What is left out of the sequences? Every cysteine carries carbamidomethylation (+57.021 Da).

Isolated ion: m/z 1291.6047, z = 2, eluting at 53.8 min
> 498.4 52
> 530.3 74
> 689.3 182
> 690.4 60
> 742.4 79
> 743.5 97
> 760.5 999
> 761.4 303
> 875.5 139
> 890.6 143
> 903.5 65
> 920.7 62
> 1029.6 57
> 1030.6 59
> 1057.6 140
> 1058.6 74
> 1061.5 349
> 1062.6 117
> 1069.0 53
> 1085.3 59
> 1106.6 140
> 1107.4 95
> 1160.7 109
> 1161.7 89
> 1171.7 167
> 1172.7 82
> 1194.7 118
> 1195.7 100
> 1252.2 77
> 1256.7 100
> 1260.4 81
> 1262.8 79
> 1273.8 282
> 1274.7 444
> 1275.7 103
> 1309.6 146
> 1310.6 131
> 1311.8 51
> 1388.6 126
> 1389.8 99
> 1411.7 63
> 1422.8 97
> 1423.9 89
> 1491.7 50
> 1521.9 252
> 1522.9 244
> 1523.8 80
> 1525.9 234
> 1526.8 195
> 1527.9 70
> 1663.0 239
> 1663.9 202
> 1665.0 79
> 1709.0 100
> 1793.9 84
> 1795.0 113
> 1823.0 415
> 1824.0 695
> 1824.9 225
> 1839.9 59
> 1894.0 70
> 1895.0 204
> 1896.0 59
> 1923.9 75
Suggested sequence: FIGETLQMHHDLVWDAPASDGSR
Match probability: 99%
Calculated monoisotopic mass: 2581.2020 Da
Precursor error: -2.8 ppm
Order not fixed by the main ion series: F1-Q7, P17-R23
Identified fragments:
> 498.4 52 "unknown"
> 530.3 74 "b5-H2O"
> 689.3 182 "y7"
> 690.4 60 "y7 M+1"
> 742.4 79 "y8-H2O"
> 743.5 97 "unknown"
> 760.5 999 "y8"
> 761.4 303 "y8 M+1"
> 875.5 139 "y9"
> 890.6 143 "unknown"
> 903.5 65 "b8-NH3"
> 920.7 62 "b8"
> 1029.6 57 "a9"
> 1030.6 59 "unknown"
> 1057.6 140 "b9"
> 1058.6 74 "b9 M+1"
> 1061.5 349 "y10"
> 1062.6 117 "y10 M+1"
> 1069.0 53 "unknown"
> 1085.3 59 "unknown"
> 1106.6 140 "unknown"
> 1107.4 95 "unknown"
> 1160.7 109 "y11"
> 1161.7 89 "unknown"
> 1171.7 167 "unknown"
> 1172.7 82 "unknown"
> 1194.7 118 "b10"
> 1195.7 100 "b10 M+1"
> 1252.2 77 "unknown"
> 1256.7 100 "y12-NH3"
> 1260.4 81 "unknown"
> 1262.8 79 "unknown"
> 1273.8 282 "y12"
> 1274.7 444 "unknown"
> 1275.7 103 "unknown"
> 1309.6 146 "b11"
> 1310.6 131 "b11 M+1"
> 1311.8 51 "unknown"
> 1388.6 126 "y13"
> 1389.8 99 "y13 M+1"
> 1411.7 63 "unknown"
> 1422.8 97 "b12"
> 1423.9 89 "b12 M+1"
> 1491.7 50 "unknown"
> 1521.9 252 "b13"
> 1522.9 244 "b13 M+1"
> 1523.8 80 "unknown"
> 1525.9 234 "y14"
> 1526.8 195 "y14 M+1"
> 1527.9 70 "unknown"
> 1663.0 239 "y15"
> 1663.9 202 "y15 M+1"
> 1665.0 79 "unknown"
> 1709.0 100 "unknown"
> 1793.9 84 "y16"
> 1795.0 113 "a15"
> 1823.0 415 "b15"
> 1824.0 695 "unknown"
> 1824.9 225 "unknown"
> 1839.9 59 "unknown"
> 1894.0 70 "b16"
> 1895.0 204 "unknown"
> 1896.0 59 "unknown"
> 1923.9 75 "unknown"

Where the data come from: The specimen is from Cutibacterium granulosum DSM 20700. Digested with trypsin. The spectra come from Orbitrap Fusion Lumos, and fragmentation was by CID. Fragment masses are of low resolution, good to about 0.5 m/z.